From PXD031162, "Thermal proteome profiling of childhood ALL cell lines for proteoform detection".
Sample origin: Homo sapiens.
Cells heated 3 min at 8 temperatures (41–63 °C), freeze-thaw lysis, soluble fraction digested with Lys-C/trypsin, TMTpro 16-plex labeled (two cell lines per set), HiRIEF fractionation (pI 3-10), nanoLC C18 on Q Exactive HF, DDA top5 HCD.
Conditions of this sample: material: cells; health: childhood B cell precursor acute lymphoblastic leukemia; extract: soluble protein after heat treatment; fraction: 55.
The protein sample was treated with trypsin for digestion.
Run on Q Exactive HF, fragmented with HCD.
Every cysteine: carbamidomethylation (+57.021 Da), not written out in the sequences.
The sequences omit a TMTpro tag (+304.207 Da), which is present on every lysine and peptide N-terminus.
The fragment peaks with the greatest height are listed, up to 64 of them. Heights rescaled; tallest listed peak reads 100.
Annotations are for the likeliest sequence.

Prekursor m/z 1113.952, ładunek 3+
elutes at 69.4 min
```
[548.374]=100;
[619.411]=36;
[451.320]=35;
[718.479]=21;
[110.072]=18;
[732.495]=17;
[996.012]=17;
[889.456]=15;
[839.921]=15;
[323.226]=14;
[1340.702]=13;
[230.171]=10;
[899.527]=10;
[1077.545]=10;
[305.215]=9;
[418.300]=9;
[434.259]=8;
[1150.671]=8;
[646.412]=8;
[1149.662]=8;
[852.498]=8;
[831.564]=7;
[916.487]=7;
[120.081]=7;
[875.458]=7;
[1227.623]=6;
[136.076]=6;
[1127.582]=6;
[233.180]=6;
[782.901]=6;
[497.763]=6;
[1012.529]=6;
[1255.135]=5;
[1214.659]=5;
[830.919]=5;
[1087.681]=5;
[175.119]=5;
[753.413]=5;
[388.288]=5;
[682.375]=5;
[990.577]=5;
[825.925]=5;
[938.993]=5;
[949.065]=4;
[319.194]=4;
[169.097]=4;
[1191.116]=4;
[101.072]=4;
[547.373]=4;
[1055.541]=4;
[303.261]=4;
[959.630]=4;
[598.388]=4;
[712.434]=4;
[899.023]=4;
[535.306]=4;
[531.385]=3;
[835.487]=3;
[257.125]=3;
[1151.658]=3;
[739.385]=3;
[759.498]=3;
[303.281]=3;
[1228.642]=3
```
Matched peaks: {"imm(Q)": 101.072, "imm(H)": 110.072, "imm(F)": 120.081, "imm(Y)": 136.076, "internal AP": 169.097, "internal QQ": 257.125, "intact tag": 305.215, "b1": 434.259, "y1": 451.320, "b2": 535.306, "y2": 548.374, "y3": 619.411, "b3": 682.375, "y4": 718.479, "b11++": 739.385, "b4": 753.413, "b12++": 782.901, "b13-H2O++": 830.919, "y5": 831.564, "b13++": 839.921, "b14++": 889.456, "b15++": 938.993, "y6": 959.630, "b16++": 996.012, "b7": 1012.529, "b17++": 1077.545, "y7": 1087.681, "b19++": 1191.116, "b9": 1227.623, "b20++": 1255.135, "b10": 1340.702}
Best hit: ETFASTASQLHSNVVNYVQQIVAPK, 0.99
Modifications: only the fixed ones
Molecular formula: C137[13C]14H241N35[15N]4O45
Bond coverage: 21 of 24
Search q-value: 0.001
Protein match: Aminopeptidase B (RNPEP, Q9H4A4)
Position in protein: 624-648
Organism: Homo sapiens